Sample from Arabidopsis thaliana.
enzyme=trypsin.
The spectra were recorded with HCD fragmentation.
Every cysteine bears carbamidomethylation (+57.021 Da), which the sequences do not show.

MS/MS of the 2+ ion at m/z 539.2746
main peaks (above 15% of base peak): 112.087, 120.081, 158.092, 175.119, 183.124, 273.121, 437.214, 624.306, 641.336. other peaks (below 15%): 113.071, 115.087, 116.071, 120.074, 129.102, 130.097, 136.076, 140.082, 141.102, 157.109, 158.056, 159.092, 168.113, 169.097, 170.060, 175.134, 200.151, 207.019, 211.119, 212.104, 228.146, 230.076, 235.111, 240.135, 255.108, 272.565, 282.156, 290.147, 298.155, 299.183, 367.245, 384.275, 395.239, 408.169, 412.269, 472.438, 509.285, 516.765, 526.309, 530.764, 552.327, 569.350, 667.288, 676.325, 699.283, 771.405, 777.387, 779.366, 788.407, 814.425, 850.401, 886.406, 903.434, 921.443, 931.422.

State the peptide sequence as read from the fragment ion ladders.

Precursor neutral mass is 1076.535 Da (m/z 539.2746, charge state 2+).

The y ions, taken from the C-terminus, build up from water plus a proton (19.018):
y1 175.119: +156.101 = R
y2 290.147: +115.028 = D
y3 437.214: +147.067 = F
y 779.366: +342.152 = an unresolved gap
y 850.401: +71.035 = A
y 921.443: +71.042 = A
Spacing between the final y ion and MH+: 156.10 = R

b series, read from the N-terminus, beginning at a proton (1.007):
b2 228.146: +227.139 = possibly A + R, or L/I + N, or Q + V (order not shown)
b3 299.183: +71.037 = A
b4 412.269: +113.086 = L/I
b5 526.309: +114.040 = N
b6 641.336: +115.027 = D
b7 788.407: +147.071 = F
b8 903.434: +115.027 = D
Remainder from the last b ion to MH+ minus water: 156.10 = R

Result: RAALNDFDR, 1076.536 Da (calculated). Telling L from I takes more than these masses.

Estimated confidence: confident
Assigned peaks: y1 = 175.119; y2 = 290.147; y3 = 437.214; y6 = 779.366; y7 = 850.401; y8 = 921.443; b2 = 228.146; b3 = 299.183; b4 = 412.269; b5 = 526.309; b6 = 641.336; b7 = 788.407; b8 = 903.434; y1-H2O = 157.109; y1-NH3 = 158.092; y2-NH3 = 273.121; b2-NH3 = 211.119; b3-NH3 = 282.156; b4-NH3 = 395.239; b5-NH3 = 509.285; b6-NH3 = 624.306; b8-NH3 = 886.406; a2 = 200.151; a4 = 384.275; prec-NH3²⁺ = 530.764; ND internal = 230.076; imm(R-NH3) = 112.087; imm(F) = 120.081